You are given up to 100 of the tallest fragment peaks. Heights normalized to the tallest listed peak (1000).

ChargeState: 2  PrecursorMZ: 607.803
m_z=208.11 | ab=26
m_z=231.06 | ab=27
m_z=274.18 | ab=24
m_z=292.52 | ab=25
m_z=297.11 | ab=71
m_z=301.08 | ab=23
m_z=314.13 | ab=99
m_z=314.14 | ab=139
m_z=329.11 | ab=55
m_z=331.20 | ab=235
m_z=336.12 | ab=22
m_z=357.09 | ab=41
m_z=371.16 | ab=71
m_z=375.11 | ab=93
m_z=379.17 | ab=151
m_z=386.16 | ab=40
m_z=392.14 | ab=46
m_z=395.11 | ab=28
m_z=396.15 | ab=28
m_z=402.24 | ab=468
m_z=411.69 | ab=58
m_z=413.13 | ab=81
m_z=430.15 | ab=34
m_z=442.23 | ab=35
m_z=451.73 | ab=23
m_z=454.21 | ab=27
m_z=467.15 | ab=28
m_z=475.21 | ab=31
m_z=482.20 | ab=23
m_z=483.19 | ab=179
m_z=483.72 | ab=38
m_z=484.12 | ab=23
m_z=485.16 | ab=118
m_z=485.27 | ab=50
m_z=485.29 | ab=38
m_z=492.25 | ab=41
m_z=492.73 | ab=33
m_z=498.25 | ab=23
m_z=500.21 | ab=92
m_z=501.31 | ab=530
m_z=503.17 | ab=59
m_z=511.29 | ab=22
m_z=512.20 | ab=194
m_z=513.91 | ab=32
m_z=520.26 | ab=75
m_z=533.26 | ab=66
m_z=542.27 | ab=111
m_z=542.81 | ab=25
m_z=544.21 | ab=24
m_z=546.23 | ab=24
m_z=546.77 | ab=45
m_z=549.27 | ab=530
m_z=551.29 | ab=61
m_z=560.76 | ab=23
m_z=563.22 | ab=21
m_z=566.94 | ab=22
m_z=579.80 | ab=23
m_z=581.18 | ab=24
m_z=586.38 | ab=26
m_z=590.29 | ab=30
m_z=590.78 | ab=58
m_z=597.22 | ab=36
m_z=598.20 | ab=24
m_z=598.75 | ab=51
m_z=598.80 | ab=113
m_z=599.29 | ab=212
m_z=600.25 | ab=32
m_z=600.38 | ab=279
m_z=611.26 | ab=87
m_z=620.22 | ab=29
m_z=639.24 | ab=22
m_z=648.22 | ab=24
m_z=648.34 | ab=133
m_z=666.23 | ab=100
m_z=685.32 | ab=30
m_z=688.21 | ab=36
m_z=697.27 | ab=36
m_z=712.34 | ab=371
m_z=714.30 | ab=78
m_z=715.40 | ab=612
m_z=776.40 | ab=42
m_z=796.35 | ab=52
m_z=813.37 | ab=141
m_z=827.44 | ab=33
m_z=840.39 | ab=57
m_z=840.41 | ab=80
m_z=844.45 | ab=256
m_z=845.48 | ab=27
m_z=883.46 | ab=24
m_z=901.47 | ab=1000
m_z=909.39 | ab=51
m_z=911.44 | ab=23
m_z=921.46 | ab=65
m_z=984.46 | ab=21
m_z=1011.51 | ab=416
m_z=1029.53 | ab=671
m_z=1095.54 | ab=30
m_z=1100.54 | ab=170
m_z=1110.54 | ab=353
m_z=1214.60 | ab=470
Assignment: NAQGEDVVAGVR (prob. 0.99)
Modified residues: none
Calculated mass: 1213.6051 Da
Share of listed intensity explained: 61%
Specificity: one end was not made by the enzyme
Residues the ladder does not order: V11-R12
Explained peaks:
274.18 y2
331.20 y3
402.24 y4
501.31 y5
600.38 y6
715.40 y7
844.45 y8
901.47 y9
1029.53 y10
1100.54 y11
314.14 b3
371.16 b4
500.21 b5
714.30 b7
813.37 b8
827.44 y8-NH3
883.46 y9-H2O
442.23 y9-H2O++
1011.51 y10-H2O
542.27 y11-NH3++
297.11 b3-NH3
482.20 b5-H2O
483.19 b5-NH3
597.22 b6-H2O
598.20 b6-NH3
697.27 b7-NH3
796.35 b8-NH3
598.80 precursor-H2O++
599.29 precursor-NH3++
1214.60 precursor
386.16 AQGE internal
430.15 QGED internal

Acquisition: Proteins were proteolysed with trypsin.